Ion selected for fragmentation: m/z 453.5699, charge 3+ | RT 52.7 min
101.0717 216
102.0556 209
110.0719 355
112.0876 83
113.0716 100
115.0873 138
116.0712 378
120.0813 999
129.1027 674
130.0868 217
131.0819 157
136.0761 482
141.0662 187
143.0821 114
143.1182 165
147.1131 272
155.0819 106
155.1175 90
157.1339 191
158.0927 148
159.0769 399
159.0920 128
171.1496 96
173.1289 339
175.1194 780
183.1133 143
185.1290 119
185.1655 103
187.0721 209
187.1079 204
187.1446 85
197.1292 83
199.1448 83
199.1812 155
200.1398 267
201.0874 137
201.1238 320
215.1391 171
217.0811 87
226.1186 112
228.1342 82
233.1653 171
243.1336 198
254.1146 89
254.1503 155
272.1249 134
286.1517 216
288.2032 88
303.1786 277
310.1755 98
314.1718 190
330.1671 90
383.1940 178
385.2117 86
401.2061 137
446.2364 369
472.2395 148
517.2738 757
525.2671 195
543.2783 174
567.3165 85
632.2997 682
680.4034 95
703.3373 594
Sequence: ASLEAAIADAE[Methyl]QR, probability 90%
Modified residues: methylation on E11 | Matched intensity: 46% | Bond coverage: 10 of 12 | Protein: Keratin, type II cytoskeletal 8 (KRT8, P05787) | Position in protein: 329-341
Assigned peaks: {"101.0717": "immonium Q", "102.0556": "immonium E", "112.0876": "immonium R-NH3", "131.0819": "a2", "141.0662": "b2-H2O", "158.0927": "y1-NH3", "159.0769": "b2", "175.1194": "y1", "254.1146": "int. EAA-H2O", "254.1503": "b3-H2O", "272.1249": "int. EAA", "286.1517": "y2-NH3", "303.1786": "y2", "314.1718": "int. LEA", "330.1671": "int. SLE", "383.1940": "b4-H2O", "385.2117": "int. LEAA", "401.2061": "b4", "446.2364": "y3", "472.2395": "b5", "517.2738": "y4", "525.2671": "b6-H2O", "543.2783": "b6", "632.2997": "y5", "703.3373": "y6"}

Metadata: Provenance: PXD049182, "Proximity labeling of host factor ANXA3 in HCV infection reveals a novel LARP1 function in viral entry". The sample: organism: Homo sapiens; hepatitis C virus; strain: Huh7.5; material: cell lysate streptavidin pull-down; extract: biotinylated proteins, streptavidin enrichment, in-gel trypsin digest. Protein digestion was performed with trypsin. MS2 spectra: HCD, acquired on Q Exactive.